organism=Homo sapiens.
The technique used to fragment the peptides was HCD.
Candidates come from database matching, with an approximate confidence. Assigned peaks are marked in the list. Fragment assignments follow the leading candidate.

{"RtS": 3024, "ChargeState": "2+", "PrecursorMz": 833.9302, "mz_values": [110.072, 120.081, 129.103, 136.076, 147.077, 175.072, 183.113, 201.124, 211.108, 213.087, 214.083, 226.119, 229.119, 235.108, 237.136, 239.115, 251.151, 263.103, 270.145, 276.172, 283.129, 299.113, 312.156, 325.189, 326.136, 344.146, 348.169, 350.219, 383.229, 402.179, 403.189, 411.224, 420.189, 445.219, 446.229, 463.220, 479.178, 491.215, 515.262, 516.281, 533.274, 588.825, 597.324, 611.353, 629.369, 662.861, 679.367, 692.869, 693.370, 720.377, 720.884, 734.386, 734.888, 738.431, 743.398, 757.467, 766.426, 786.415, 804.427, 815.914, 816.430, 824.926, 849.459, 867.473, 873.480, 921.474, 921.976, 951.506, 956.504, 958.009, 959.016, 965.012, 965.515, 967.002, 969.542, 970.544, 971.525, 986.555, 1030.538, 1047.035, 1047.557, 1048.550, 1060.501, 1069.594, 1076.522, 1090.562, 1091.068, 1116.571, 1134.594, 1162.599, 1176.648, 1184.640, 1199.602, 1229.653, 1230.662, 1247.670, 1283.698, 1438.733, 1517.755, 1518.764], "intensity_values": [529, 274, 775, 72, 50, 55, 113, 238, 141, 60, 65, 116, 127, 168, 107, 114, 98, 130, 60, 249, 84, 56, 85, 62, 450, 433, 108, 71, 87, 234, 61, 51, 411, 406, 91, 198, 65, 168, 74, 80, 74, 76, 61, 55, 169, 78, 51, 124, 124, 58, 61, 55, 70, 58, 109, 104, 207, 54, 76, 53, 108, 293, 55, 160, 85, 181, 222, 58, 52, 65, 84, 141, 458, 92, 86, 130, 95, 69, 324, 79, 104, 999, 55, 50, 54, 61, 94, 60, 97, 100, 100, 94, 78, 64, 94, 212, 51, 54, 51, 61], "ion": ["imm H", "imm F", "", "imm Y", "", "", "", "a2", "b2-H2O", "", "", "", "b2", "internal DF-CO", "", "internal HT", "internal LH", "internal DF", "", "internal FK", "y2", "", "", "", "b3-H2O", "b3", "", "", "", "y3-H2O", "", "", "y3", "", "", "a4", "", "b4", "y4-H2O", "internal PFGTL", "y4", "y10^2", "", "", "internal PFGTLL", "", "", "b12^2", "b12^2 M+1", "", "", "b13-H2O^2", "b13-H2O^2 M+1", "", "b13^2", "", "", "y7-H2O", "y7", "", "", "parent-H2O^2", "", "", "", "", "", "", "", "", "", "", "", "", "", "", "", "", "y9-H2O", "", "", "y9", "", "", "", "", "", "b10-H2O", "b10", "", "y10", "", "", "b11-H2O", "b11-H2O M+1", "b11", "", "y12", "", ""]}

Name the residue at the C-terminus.
That is tyrosine (Y).

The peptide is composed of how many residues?
14 residues in total.

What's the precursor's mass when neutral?
The m/z less the proton mass (1.00728), all multiplied by 2, is 1665.846 Da.

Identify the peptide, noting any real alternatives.
EVDFKPFGTLLHTY
ID confidence: very high, 99%
Also possible: n/a

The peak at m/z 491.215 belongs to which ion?
m/z 491.215 represents b4, namely the first 4 residues (EVDF), charge 1+.

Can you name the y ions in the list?
y2, y3, y4, y7, y9, y10 and y12.

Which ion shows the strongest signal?
The ion at m/z 1048.550 is y9, corresponding to the last 9 residues (PFGTLLHTY), charge 1+.